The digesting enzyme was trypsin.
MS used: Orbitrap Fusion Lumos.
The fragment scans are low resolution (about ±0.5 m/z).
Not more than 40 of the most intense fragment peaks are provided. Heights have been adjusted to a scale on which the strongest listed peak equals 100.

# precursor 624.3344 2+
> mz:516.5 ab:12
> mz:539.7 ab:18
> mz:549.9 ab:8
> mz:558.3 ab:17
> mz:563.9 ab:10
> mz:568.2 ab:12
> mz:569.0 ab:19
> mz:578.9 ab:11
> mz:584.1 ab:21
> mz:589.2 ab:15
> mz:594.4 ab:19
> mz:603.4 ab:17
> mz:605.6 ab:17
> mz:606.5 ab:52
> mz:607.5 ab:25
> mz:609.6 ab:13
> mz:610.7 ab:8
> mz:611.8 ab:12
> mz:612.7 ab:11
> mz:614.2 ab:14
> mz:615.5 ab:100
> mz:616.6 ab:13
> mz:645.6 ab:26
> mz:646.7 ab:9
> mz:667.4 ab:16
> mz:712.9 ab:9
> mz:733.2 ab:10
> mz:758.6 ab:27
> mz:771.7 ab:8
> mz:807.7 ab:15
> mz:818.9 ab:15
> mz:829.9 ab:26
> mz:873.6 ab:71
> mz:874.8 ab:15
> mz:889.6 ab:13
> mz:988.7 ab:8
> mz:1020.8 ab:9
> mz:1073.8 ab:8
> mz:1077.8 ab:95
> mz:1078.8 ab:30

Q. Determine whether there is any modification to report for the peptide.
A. No, there is none to report.

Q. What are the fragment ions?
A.
516.5 → y4
645.6 → y5 +E
758.6 → y6 +L
873.6 → y7 +D
1020.8 → y8 +F
1077.8 → y9 +G
539.7 → y9^2+
589.2 → y10^2+ +V
603.4 → b6
1073.8 → b10
615.5 → precursor-18^2+
646.7 → y5 13C
874.8 → y7 13C
1078.8 → y9 13C

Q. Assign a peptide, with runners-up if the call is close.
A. AVGFDLEDLLR (confidence 99%)

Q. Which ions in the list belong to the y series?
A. y4, y5, y6, y7, y8, y9 and y10.

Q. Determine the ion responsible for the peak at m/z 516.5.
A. The ion y4 accounts for m/z 516.5: the last 4 residues (DLLR), charge 1+.